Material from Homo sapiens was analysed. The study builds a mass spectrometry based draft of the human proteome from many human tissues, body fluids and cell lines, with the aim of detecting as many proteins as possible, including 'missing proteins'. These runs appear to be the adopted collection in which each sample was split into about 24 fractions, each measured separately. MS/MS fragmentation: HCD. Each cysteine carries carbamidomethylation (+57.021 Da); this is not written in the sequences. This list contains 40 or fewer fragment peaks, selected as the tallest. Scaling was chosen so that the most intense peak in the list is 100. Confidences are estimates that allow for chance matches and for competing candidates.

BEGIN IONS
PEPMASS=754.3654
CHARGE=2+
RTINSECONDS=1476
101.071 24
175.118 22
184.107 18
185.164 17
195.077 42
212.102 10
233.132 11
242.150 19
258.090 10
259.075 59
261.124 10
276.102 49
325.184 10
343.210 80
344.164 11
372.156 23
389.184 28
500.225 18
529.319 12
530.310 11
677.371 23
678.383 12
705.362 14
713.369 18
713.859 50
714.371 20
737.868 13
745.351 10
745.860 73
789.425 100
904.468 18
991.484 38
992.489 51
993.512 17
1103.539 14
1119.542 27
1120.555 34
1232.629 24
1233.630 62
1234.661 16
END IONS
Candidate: QM[Oxidation]LQSDPYSVPAR
Match probability: 99%
Runners-up: none close
Elemental formula: C64H102N18O22S
Theoretical neutral mass: 1506.7137 Da
Intensity explained: 58%
Cleavages seen: 6 of 12
Assigned peaks: y7 789.425; y3 343.210; p-NH3²⁺ 745.860; b2-NH3 259.075; b2 276.102; y9 991.484; y10 M+1 1120.555; b3 389.184; y10 1119.542; a1 101.071; y11 1232.629; b3-NH3 372.156; y1 175.118; internal LQ 242.150; b2-H2O 258.090; b3-CH4SO 325.184; b2-CH4SO 212.102; internal PY 261.124; p-H2O²⁺ 745.351